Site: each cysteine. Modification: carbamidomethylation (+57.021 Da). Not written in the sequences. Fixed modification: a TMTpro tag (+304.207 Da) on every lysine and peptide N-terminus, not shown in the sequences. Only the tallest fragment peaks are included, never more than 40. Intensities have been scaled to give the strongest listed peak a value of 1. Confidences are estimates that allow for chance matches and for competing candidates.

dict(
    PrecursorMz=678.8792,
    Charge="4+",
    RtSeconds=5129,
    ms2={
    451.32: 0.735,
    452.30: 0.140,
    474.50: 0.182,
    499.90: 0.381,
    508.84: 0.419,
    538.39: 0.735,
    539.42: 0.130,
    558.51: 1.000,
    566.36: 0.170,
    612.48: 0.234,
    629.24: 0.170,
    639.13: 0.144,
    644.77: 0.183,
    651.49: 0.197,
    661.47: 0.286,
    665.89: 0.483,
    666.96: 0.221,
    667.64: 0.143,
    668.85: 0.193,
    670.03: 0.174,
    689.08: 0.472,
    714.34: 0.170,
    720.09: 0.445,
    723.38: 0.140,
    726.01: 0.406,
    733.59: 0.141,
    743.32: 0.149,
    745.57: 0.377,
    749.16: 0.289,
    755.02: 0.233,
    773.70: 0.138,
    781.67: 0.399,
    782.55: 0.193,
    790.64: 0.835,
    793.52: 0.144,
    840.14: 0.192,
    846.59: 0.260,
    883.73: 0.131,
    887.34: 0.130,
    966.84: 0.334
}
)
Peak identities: 451.32 is y1, 452.30 is y1+i, 538.39 is y2, 539.42 is y2+i, 612.48 is y8(2+), 668.85 is y9(2+), 689.08 is b10(2+), 733.59 is y10(2+), 745.57 is b11(2+), 781.67 is y4 or y11-H2O(2+), 790.64 is y11(2+), 793.52 is b12-H2O(2+), 840.14 is y12(2+), 846.59 is b5, 883.73 is y13(2+), 966.84 is b15(2+)
Likeliest peptide: VLSLETSVNELNSQLNESK (secure)
PTMs: only the fixed ones | Chemical formula: C104[13C]14H200N26[15N]4O41 | Calculated monoisotopic mass: 2711.4838 Da | Error: +1.4 ppm | Share of listed intensity explained: 46% | Precursor neutral mass: 2711.488 Da | Order taken from the database: V1-E5, N12-L15, N16-E17

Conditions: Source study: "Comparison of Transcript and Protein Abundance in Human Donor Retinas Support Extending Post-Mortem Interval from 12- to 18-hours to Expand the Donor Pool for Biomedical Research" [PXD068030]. This one is from Homo sapiens. Conditions of this sample: material: retina (macular punch inferior to fovea); mixed in multiplex: post-mortem interval 12 h and 18 h, 7 donors; fraction: high pH fraction 29% acetonitrile. Proteolytic enzyme: trypsin. Setup: Orbitrap Eclipse, CID. Fragment masses are of low resolution, good to about 0.5 m/z.